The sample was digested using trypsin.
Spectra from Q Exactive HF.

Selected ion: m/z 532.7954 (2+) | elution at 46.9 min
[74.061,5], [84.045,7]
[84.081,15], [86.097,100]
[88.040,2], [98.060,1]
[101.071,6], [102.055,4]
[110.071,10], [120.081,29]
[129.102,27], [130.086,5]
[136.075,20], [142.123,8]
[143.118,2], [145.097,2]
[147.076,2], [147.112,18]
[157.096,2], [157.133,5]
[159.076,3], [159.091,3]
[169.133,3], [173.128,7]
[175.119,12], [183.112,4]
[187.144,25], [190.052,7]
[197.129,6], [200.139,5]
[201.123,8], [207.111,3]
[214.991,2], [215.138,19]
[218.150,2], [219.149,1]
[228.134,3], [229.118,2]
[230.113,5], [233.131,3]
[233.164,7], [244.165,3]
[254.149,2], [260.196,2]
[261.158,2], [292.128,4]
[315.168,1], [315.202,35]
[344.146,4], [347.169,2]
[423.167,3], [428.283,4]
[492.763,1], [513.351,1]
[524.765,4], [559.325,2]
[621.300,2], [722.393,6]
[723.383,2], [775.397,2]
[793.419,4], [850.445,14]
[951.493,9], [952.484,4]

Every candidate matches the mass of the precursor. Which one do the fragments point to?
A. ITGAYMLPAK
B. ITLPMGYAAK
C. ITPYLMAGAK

Chosen: A (ITGAYMLPAK). Series b and y, matched ions: 10 for A, 5 for B and 5 for C.

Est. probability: 99%
Identified fragments:
74.061: T immonium
84.081: K-NH3 immonium
86.097: L/I immonium
129.102: y1-H2O
130.086: y1-NH3
136.075: Y immonium
147.112: y1
159.076: internal-TG
187.144: a2
197.129: b2-H2O
200.139: y2-H2O
201.123: y2-NH3
215.138: b2
218.150: y2
230.113: internal-TGA
244.165: a3
254.149: b3-H2O
292.128: internal-GAY
315.202: y3
423.167: internal-GAYM
428.283: y4
559.325: y5
722.393: y6
793.419: y7
850.445: y8
951.493: y9